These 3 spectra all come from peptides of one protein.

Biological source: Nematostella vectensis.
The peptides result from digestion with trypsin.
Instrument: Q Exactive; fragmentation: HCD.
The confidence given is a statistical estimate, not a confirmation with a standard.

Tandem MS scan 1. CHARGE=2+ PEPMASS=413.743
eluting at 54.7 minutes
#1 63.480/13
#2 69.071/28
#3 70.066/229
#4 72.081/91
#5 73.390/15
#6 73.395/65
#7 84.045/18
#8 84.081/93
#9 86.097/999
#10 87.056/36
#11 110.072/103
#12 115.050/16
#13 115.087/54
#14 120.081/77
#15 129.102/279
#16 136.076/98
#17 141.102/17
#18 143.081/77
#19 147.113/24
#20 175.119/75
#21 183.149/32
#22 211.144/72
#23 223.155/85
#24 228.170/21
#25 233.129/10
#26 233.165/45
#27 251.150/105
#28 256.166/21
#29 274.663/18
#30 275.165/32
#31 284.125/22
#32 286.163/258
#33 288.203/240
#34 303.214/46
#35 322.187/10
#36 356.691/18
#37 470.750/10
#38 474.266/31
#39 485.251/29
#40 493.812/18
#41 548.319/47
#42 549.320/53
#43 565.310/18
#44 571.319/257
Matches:
1. AAIPADLR | near certain
Matched peaks:
#1 63.480/13 (unassigned)
#2 69.071/28 (unassigned)
#3 70.066/229 (P immonium)
#4 72.081/91 (unassigned)
#5 73.390/15 (unassigned)
#6 73.395/65 (unassigned)
#7 84.045/18 (unassigned)
#8 84.081/93 (unassigned)
#9 86.097/999 (L/I immonium)
#10 87.056/36 (unassigned)
#11 110.072/103 (unassigned)
#12 115.050/16 (unassigned)
#13 115.087/54 (a2)
#14 120.081/77 (unassigned)
#15 129.102/279 (unassigned)
#16 136.076/98 (unassigned)
#17 141.102/17 (unassigned)
#18 143.081/77 (b2)
#19 147.113/24 (unassigned)
#20 175.119/75 (y1)
#21 183.149/32 (int. IP-28)
#22 211.144/72 (int. IP)
#23 223.155/85 (unassigned)
#24 228.170/21 (a3)
#25 233.129/10 (unassigned)
#26 233.165/45 (unassigned)
#27 251.150/105 (unassigned)
#28 256.166/21 (b3)
#29 274.663/18 (unassigned)
#30 275.165/32 (unassigned)
#31 284.125/22 (int. PAD)
#32 286.163/258 (y5^2)
#33 288.203/240 (y2)
#34 303.214/46 (unassigned)
#35 322.187/10 (unassigned)
#36 356.691/18 (unassigned)
#37 470.750/10 (unassigned)
#38 474.266/31 (y4)
#39 485.251/29 (unassigned)
#40 493.812/18 (unassigned)
#41 548.319/47 (unassigned)
#42 549.320/53 (unassigned)
#43 565.310/18 (unassigned)
#44 571.319/257 (y5)

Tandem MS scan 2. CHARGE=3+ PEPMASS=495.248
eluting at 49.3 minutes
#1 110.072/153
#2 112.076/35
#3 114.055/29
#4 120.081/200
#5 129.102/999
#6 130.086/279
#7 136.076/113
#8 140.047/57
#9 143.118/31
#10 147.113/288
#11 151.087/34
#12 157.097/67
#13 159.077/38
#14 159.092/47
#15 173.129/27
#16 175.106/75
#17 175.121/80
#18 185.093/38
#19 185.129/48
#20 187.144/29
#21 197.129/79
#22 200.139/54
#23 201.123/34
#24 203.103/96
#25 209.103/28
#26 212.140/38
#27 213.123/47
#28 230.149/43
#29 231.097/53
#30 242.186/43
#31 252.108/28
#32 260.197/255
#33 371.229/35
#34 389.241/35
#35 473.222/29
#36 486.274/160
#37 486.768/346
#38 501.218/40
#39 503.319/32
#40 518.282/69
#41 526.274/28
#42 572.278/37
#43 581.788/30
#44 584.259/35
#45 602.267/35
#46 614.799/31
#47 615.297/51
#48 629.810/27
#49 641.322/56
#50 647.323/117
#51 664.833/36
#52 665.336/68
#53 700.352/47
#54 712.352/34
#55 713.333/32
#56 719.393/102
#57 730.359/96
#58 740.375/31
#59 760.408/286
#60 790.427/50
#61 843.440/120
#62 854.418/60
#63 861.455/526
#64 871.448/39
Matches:
1. TTTENFASEEKVK | near certain
Matched peaks:
#1 110.072/153 (unassigned)
#2 112.076/35 (unassigned)
#3 114.055/29 (unassigned)
#4 120.081/200 (F immonium)
#5 129.102/999 (y1-18)
#6 130.086/279 (y1-17)
#7 136.076/113 (unassigned)
#8 140.047/57 (unassigned)
#9 143.118/31 (unassigned)
#10 147.113/288 (y1)
#11 151.087/34 (unassigned)
#12 157.097/67 (unassigned)
#13 159.077/38 (unassigned)
#14 159.092/47 (unassigned)
#15 173.129/27 (unassigned)
#16 175.106/75 (a2)
#17 175.121/80 (unassigned)
#18 185.093/38 (b2-18)
#19 185.129/48 (unassigned)
#20 187.144/29 (unassigned)
#21 197.129/79 (unassigned)
#22 200.139/54 (unassigned)
#23 201.123/34 (unassigned)
#24 203.103/96 (b2)
#25 209.103/28 (unassigned)
#26 212.140/38 (unassigned)
#27 213.123/47 (unassigned)
#28 230.149/43 (unassigned)
#29 231.097/53 (unassigned)
#30 242.186/43 (unassigned)
#31 252.108/28 (unassigned)
#32 260.197/255 (unassigned)
#33 371.229/35 (unassigned)
#34 389.241/35 (unassigned)
#35 473.222/29 (unassigned)
#36 486.274/160 (unassigned)
#37 486.768/346 (unassigned)
#38 501.218/40 (unassigned)
#39 503.319/32 (y4)
#40 518.282/69 (unassigned)
#41 526.274/28 (y9^2)
#42 572.278/37 (unassigned)
#43 581.788/30 (y10-18^2)
#44 584.259/35 (unassigned)
#45 602.267/35 (unassigned)
#46 614.799/31 (unassigned)
#47 615.297/51 (unassigned)
#48 629.810/27 (unassigned)
#49 641.322/56 (y11^2)
#50 647.323/117 (unassigned)
#51 664.833/36 (unassigned)
#52 665.336/68 (unassigned)
#53 700.352/47 (unassigned)
#54 712.352/34 (unassigned)
#55 713.333/32 (unassigned)
#56 719.393/102 (y6)
#57 730.359/96 (unassigned)
#58 740.375/31 (unassigned)
#59 760.408/286 (unassigned)
#60 790.427/50 (y7)
#61 843.440/120 (unassigned)
#62 854.418/60 (unassigned)
#63 861.455/526 (unassigned)
#64 871.448/39 (unassigned)
Likely co-fragmented peptide: KTIEEELK (2+), giving b2 230.149, y2 260.197, y3 389.241, y4 518.282, y5 647.323, b6 730.359, y6 760.408, b7 843.440, y7 861.455

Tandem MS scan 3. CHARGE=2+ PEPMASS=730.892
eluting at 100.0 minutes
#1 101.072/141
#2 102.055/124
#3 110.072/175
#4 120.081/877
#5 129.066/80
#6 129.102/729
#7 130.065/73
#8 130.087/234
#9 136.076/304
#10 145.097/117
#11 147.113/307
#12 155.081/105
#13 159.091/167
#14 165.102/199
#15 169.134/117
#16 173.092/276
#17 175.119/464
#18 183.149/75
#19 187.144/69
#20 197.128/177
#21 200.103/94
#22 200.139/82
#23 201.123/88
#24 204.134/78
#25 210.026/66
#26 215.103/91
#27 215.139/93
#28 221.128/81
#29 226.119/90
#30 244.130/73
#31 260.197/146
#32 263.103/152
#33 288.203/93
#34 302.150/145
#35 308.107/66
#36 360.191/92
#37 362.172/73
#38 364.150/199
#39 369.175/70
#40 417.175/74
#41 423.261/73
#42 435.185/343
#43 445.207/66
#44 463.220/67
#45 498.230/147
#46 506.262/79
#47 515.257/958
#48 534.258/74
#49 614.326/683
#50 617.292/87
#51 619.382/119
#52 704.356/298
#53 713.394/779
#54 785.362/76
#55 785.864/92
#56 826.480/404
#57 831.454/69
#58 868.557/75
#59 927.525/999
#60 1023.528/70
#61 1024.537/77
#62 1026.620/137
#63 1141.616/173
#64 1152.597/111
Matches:
1. ATFDVTLVVPQDR | near certain
Matched peaks:
#1 101.072/141 (Q immonium)
#2 102.055/124 (unassigned)
#3 110.072/175 (unassigned)
#4 120.081/877 (F immonium)
#5 129.066/80 (unassigned)
#6 129.102/729 (unassigned)
#7 130.065/73 (unassigned)
#8 130.087/234 (unassigned)
#9 136.076/304 (unassigned)
#10 145.097/117 (a2)
#11 147.113/307 (unassigned)
#12 155.081/105 (b2-18)
#13 159.091/167 (unassigned)
#14 165.102/199 (unassigned)
#15 169.134/117 (int. VP-28)
#16 173.092/276 (b2)
#17 175.119/464 (y1)
#18 183.149/75 (unassigned)
#19 187.144/69 (int. TL-28)
#20 197.128/177 (int. VP)
#21 200.103/94 (unassigned)
#22 200.139/82 (unassigned)
#23 201.123/88 (int. VT)
#24 204.134/78 (unassigned)
#25 210.026/66 (unassigned)
#26 215.103/91 (int. DV)
#27 215.139/93 (int. TL)
#28 221.128/81 (unassigned)
#29 226.119/90 (int. PQ)
#30 244.130/73 (unassigned)
#31 260.197/146 (unassigned)
#32 263.103/152 (int. FD)
#33 288.203/93 (unassigned)
#34 302.150/145 (b3-18)
#35 308.107/66 (unassigned)
#36 360.191/92 (unassigned)
#37 362.172/73 (int. FDV)
#38 364.150/199 (int. TFD)
#39 369.175/70 (unassigned)
#40 417.175/74 (b4-18)
#41 423.261/73 (unassigned)
#42 435.185/343 (b4)
#43 445.207/66 (unassigned)
#44 463.220/67 (int. TFDV)
#45 498.230/147 (y4-17)
#46 506.262/79 (a5)
#47 515.257/958 (y4)
#48 534.258/74 (b5)
#49 614.326/683 (y5)
#50 617.292/87 (b6-18)
#51 619.382/119 (unassigned)
#52 704.356/298 (unassigned)
#53 713.394/779 (y6)
#54 785.362/76 (unassigned)
#55 785.864/92 (unassigned)
#56 826.480/404 (y7)
#57 831.454/69 (unassigned)
#58 868.557/75 (unassigned)
#59 927.525/999 (y8)
#60 1023.528/70 (unassigned)
#61 1024.537/77 (unassigned)
#62 1026.620/137 (unassigned)
#63 1141.616/173 (y10)
#64 1152.597/111 (unassigned)

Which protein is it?
Aminopeptidase (NEMVEDRAFT_v1g240852, A7RUV9).

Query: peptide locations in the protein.
ATFDVTLVVPQDR (153-165), AAIPADLR (688-695), TTTENFASEEKVK (804-816).

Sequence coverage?
Coverage = 34/864 residues = 4%.